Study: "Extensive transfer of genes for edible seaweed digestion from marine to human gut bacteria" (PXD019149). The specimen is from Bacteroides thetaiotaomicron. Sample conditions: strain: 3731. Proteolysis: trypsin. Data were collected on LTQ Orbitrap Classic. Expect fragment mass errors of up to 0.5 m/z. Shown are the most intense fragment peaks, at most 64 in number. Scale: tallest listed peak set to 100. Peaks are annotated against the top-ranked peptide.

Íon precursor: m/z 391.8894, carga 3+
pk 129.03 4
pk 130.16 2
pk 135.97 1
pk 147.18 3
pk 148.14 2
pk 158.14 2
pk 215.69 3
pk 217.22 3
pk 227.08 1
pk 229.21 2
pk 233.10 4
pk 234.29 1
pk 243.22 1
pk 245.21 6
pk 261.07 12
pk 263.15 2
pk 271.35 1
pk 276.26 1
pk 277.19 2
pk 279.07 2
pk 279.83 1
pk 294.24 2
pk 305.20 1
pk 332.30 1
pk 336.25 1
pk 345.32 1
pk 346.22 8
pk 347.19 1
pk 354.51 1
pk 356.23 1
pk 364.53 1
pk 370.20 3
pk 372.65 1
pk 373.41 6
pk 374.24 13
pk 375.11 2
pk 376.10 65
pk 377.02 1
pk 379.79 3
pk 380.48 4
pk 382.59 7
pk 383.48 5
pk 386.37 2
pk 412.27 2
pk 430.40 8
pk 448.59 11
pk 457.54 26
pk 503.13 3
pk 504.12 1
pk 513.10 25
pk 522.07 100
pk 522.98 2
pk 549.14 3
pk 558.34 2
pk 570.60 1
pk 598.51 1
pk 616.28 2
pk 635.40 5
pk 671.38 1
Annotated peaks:
147.18,y1 +K
430.40,y4 +PVS
215.69,y4++
457.54,y8++
522.07,y9++ +E
261.07,b2 +ME
503.13,b4 +EI
129.03,y1-H2O
217.22,y2-NH3
448.59,y8-H2O++
513.10,y9-H2O++
233.10,a2
Shortlist:
1. MEEIIKPVSK - 98%
Modifications: none; Formula: C52H92N12O16S; Calculated mass: 1172.6475 Da; Precursor error: -1.0 ppm; Intensity explained: 53%; Protein: Glycine N(alpha)-acyltransferase (glsB, Q8A247); Location: 1-10; Observed mass: 1172.646 Da; Residues whose order the peaks leave open: E3-I4, I5-K6, P7-S9